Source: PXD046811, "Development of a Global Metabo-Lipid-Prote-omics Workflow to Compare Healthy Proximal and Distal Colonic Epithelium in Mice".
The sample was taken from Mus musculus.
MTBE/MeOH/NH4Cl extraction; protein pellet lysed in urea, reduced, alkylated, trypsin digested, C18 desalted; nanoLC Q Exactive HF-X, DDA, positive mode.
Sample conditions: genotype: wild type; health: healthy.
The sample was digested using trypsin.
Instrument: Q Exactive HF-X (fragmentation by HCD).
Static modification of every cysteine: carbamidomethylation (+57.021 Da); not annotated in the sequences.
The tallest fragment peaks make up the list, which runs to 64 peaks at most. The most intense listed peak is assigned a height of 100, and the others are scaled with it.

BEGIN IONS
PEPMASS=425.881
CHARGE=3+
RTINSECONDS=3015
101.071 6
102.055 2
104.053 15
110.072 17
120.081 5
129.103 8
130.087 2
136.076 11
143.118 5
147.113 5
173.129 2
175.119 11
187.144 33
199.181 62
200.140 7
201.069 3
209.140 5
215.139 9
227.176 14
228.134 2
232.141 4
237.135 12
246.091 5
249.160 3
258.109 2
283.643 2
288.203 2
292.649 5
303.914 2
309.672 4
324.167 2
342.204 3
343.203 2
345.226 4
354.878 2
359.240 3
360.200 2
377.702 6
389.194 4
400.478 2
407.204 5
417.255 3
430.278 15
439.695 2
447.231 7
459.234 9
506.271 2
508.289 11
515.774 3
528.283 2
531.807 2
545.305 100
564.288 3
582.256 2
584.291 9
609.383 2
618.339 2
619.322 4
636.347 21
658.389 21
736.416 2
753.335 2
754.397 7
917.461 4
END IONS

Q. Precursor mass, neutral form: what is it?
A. Mass (neutral) 1274.621 Da, computed as (m/z − 1.00728) × 3.

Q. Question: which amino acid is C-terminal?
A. Arginine (R)

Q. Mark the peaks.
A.
mz,ion
175.119,y1
360.200,y3
447.231,y4
584.291,y5
292.649,y5 2+
754.397,y7
377.702,y7 2+
917.461,y8
459.234,y8 2+
515.774,y9 2+
246.091,b2
283.643,y5-H2O 2+
564.288,y10-NH3 2+
101.071,imm Q
104.053,imm M
110.072,imm H
136.076,imm Y

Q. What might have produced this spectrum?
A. {"MNLYGIHSGQR": 0.99}